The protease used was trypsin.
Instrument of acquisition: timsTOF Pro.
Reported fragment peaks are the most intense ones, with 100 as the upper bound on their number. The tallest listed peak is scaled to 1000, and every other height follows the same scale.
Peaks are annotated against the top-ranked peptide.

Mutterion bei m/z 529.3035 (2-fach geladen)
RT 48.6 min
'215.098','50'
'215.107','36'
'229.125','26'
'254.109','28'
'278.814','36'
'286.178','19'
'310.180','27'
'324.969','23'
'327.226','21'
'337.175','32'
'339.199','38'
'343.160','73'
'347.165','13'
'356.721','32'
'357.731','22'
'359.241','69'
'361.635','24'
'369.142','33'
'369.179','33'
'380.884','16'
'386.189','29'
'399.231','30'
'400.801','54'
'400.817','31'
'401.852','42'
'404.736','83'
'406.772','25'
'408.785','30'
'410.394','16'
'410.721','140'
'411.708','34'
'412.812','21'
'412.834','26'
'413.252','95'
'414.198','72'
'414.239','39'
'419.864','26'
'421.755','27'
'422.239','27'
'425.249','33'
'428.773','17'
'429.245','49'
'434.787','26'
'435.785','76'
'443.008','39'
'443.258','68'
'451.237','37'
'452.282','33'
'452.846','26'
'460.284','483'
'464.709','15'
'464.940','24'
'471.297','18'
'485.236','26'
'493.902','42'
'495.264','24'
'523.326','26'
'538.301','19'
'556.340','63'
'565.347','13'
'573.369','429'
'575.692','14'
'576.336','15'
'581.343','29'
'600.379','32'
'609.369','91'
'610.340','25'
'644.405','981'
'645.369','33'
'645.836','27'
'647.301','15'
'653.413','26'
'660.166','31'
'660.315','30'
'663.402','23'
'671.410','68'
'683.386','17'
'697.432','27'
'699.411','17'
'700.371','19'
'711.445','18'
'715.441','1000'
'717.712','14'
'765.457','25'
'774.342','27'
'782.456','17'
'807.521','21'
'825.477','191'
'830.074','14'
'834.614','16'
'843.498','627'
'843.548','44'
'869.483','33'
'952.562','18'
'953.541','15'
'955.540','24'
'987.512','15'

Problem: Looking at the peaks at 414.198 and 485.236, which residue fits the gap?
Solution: The gap comes to 71.038. The residue that fits is alanine (A), residue mass 71.037.

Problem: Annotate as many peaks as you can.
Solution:
ion	m/z
b3	343.160
y3	359.241
y8-H2O++	413.252
b4	414.198
y4-NH3	443.258
y4	460.284
b5	485.236
y5-NH3	556.340
y5	573.369
y6	644.405
y7-H2O	697.432
y7	715.441
y8	843.498

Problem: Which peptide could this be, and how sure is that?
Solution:
- DVQAALTLAR [99%]

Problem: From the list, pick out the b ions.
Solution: b3, b4 and b5.

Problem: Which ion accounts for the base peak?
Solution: m/z 715.441 is identified as y7, representing the last 7 residues (AALTLAR), charge 1+.

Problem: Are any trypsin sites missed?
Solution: There are none.